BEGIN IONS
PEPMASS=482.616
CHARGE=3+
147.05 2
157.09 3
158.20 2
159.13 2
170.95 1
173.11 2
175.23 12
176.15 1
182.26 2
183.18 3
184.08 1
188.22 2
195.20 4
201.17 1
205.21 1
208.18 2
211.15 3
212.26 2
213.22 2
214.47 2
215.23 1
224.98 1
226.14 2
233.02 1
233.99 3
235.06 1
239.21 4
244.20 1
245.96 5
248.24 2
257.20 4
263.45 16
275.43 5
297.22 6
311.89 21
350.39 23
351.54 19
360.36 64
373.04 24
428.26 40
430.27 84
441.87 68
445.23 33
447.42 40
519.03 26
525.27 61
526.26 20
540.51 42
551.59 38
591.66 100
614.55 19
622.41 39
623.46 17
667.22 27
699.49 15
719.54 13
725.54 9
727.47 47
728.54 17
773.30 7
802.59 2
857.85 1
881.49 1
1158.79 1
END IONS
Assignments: 175.23 [y1 +R], 428.26 [y3 +PR], 525.27 [y4 +P], 263.45 [y4++], 622.41 [y5 +P], 311.89 [y5++], 719.54 [y6 +P], 360.36 [y6++], 551.59 [y10++], 667.22 [y12++ +SE(+14.02)], 727.47 [b7], 157.09 [y1-H2O], 183.18 [b2-H2O], 445.23 [y8++ or y12+++], 614.55 [b6 or y11-H2O++], 526.26 [y4 13C], 728.54 [b7 13C]
Best hit: LSE(+14.02)GRGLPPPPRR, probability 75% or LSEGR(+14.02)GLPPPPRR, probability 15%
Species: Mus musculus
Neutral mass: 1444.826 Da

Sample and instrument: Organism(s): Mus musculus. Sample conditions: material: testis; treatment: anti-ASB1 immunoprecipitation; extract: immunoprecipitate, in-gel tryptic digest. The enzyme used for digestion was trypsin. Recorded on LTQ Orbitrap Velos. Low-resolution MS/MS; allow 0.5 m/z on fragment masses.